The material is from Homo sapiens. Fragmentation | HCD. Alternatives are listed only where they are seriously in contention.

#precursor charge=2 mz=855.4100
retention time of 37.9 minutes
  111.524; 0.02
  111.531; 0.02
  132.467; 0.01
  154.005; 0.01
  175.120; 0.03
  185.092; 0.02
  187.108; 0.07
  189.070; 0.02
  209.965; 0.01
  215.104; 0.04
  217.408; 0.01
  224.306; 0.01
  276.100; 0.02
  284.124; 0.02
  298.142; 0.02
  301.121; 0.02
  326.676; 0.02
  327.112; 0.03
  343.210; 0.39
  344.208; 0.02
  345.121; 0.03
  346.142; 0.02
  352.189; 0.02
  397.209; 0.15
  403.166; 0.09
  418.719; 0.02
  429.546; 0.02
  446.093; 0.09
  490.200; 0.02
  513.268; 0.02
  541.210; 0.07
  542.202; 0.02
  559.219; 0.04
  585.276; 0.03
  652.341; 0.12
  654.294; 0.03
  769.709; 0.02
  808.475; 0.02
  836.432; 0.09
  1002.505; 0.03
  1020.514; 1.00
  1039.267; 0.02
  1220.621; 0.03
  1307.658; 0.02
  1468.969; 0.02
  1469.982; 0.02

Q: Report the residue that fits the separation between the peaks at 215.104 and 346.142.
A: The spacing comes out at 131.038. That corresponds to methionine (M), residue mass 131.040.

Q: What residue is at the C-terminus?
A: Arginine, R.

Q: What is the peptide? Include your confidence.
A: DVMGSSIPSPSPPDPAR
Probability correct: 0.99
Lower-ranked matches: none

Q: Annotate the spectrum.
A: 175.120 (y1), 185.092 (int. PS), 187.108 (a2), 189.070 (int. MG), 215.104 (b2), 276.100 (int. MGS), 284.124 (int. DPA), 343.210 (y3), 346.142 (b3), 403.166 (b4), 418.719 (y8^2+), 490.200 (b5), 559.219 (b6-H2O), 652.341 (y6), 836.432 (y8), 1002.505 (y10-H2O), 1020.514 (y10), 1220.621 (y12), 1307.658 (y13)

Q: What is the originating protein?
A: NUAK family SNF1-like kinase 1 (NUAK1, O60285), residues 495 to 511.

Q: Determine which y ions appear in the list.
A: y1, y3, y6, y8, y10, y12 and y13.

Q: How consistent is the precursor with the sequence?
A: Calc. m/z 855.4118, error -2.1 ppm.

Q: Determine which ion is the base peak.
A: m/z 1020.514 = y10; the last 10 residues (PSPSPPDPAR), charge 1+.